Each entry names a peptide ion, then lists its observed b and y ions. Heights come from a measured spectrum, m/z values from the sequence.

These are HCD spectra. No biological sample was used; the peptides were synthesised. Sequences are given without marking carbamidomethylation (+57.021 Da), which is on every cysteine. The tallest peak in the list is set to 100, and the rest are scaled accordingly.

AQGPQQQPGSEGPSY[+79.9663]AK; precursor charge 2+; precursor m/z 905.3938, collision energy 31
- 1072.435	100.0 = y10
- 702.286	23.0 = y6
- 805.846	20.0 = y15(2+)
- 738.353	15.0 = b7
- 777.335	15.0 = y14(2+)
- 482.236	9.0 = b5
- 645.264	9.0 = y5
- 610.294	8.0 = b6
- 975.382	8.0 = y9
- 218.150	6.0 = y2
- 354.177	6.0 = b4
- 918.360	6.0 = y8
- 200.103	4.0 = b2
- 257.124	4.0 = b3
- 461.180	3.0 = y3
- 831.328	3.0 = y7
- 1610.685	3.0 = y15
- 147.113	2.0 = y1
- 548.212	2.0 = y4
- 892.427	2.0 = b9
- 1108.502	2.0 = b11
- 536.721	1.0 = y10(2+)
- 869.875	1.0 = y16(2+)
- 979.459	1.0 = b10
- 1200.493	1.0 = y11
- 1553.663	1.0 = y14

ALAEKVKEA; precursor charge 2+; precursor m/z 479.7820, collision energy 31
- 774.436	100.0 = y7
- 185.128	62.0 = b2
- 444.263	40.0 = y8(2+)
- 387.721	37.0 = y7(2+)
- 703.398	29.0 = y6
- 347.193	23.0 = y3
- 574.356	22.0 = y5
- 446.261	15.0 = y4
- 435.258	14.0 = b8(2+)
- 256.166	13.0 = b3
- 612.372	13.0 = b6
- 385.208	7.0 = b4
- 887.520	5.0 = y8
- 219.098	4.0 = y2
- 352.203	4.0 = y6(2+)
- 513.303	4.0 = b5
- 740.466	3.0 = b7
- 287.682	2.0 = y5(2+)
- 869.509	1.0 = b8

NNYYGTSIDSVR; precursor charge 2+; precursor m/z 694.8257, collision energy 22
- 997.495	100.0 = y9
- 392.156	99.0 = b3
- 834.432	99.0 = y8
- 229.093	81.0 = b2
- 1160.558	37.0 = y10
- 676.362	27.0 = y6
- 555.220	21.0 = b4
- 777.410	16.0 = y7
- 476.246	14.0 = y4
- 589.330	10.0 = y5
- 580.783	9.0 = y10(2+)
- 361.219	8.0 = y3
- 175.119	6.0 = y1
- 637.804	4.0 = y11(2+)
- 713.289	4.0 = b6
- 612.241	3.0 = b5
- 274.187	2.0 = y2
- 499.251	2.0 = y9(2+)
- 800.321	1.0 = b7

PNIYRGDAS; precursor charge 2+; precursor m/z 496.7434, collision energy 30
- 895.427	100.0 = y8
- 212.103	77.0 = b2
- 781.384	74.0 = y7
- 668.300	57.0 = y6
- 106.050	39.0 = y1
- 408.704	34.0 = b7(2+)
- 444.222	20.0 = b8(2+)
- 325.187	13.0 = b3
- 177.087	9.0 = y2
- 505.237	9.0 = y5
- 887.437	9.0 = b8
- 816.400	8.0 = b7
- 644.352	6.0 = b5

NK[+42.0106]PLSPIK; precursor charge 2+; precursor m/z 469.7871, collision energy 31
- 654.419	100.0 = y6
- 285.156	40.0 = b2
- 357.250	30.0 = y3
- 444.282	21.0 = y4
- 147.113	9.0 = y1
- 557.366	6.0 = y5
- 327.713	4.0 = y6(2+)
- 412.766	4.0 = y7(2+)
- 260.197	3.0 = y2

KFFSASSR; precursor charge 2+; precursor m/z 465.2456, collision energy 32
- 654.321	100.0 = y6
- 801.389	83.0 = y7
- 507.252	33.0 = y5
- 276.171	7.0 = b2
- 420.220	7.0 = y4
- 175.119	6.0 = y1
- 349.183	3.0 = y3
- 423.239	2.0 = b3